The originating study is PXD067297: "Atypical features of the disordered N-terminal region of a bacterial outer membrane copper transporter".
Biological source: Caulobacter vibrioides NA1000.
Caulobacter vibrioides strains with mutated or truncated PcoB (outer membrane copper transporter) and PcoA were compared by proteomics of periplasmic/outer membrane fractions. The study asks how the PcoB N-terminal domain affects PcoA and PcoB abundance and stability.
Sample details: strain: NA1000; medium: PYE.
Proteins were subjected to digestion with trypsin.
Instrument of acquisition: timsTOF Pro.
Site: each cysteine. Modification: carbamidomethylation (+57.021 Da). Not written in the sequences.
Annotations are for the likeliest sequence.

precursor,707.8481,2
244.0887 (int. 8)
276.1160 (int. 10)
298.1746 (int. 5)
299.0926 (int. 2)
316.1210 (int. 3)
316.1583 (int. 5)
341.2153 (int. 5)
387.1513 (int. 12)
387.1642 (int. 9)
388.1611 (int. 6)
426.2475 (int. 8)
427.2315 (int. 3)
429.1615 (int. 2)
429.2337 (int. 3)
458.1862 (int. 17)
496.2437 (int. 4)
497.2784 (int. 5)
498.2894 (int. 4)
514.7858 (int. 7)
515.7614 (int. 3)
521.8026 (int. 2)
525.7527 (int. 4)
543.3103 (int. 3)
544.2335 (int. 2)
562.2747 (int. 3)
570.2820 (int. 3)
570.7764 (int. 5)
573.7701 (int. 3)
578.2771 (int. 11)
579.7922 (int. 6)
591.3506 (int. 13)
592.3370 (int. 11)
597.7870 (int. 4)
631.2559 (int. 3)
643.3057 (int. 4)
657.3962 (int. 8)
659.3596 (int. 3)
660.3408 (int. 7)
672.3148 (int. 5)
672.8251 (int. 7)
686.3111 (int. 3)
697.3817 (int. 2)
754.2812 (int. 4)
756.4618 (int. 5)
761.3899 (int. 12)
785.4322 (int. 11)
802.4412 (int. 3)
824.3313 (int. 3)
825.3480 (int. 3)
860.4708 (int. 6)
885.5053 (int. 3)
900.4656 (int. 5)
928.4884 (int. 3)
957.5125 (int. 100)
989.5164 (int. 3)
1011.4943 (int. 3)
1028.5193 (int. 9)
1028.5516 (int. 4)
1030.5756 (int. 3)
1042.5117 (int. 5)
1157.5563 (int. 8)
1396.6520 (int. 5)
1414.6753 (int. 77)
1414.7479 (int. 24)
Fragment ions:
* 426.2475 = y4
* 497.2784 = y5 +A
* 660.3408 = y6 +Y
* 761.3899 = y7 +T
* 860.4708 = y8 +V
* 957.5125 = y9 +P
* 1028.5516 = y10 +A
* 514.7858 = y10++
* 387.1513 = b3 +[+42.0106]-TDQ
* 458.1862 = b4 +A
* 298.1746 = int. PVT
Leading candidate: [+42.0106]-TDQAPVTYAGPPR
Conf.: near certain, 99%
Other possibilities: n/a
PTMs: acetylation on the N-terminus
Molecular formula: C62H95N17O21
Error: -5.1 ppm
Bonds covered: 7 of 12
Order taken from the database: T1-Q3, G10-R13
Looks chimeric with: AWEQDGHPFSIK [z=2] - b3 387.1642, y5 591.3506, y7 785.4322, b7 824.3313, y9 1028.5193, y10 1157.5563